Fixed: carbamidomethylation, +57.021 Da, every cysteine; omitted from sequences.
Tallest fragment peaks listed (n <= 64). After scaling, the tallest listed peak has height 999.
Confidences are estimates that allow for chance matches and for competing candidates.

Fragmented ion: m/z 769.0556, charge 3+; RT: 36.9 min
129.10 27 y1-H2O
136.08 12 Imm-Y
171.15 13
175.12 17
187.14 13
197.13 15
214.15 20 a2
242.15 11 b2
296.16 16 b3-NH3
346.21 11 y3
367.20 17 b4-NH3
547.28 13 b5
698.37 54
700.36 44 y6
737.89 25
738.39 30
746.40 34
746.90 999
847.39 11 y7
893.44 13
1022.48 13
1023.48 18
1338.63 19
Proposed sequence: QLAAYIADKVDAAQM(ox)PQEAQK (90%)
Molecular formula: C99H161N27O34S
Theoretical neutral mass: 2304.1420 Da
Precursor error: +1.3 ppm
Bond coverage: 5 of 20
From protein: Dystrophin (DMD, P11532)
Species: Homo sapiens
Neutral mass: 2304.145 Da

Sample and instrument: The sample analysed here came from Homo sapiens. The sample: material: right atrium biopsy; clinical group: mitral valve regurgitation; fraction: 6. Proteins were digested with trypsin. Fragmentation: HCD; instrument: Q Exactive.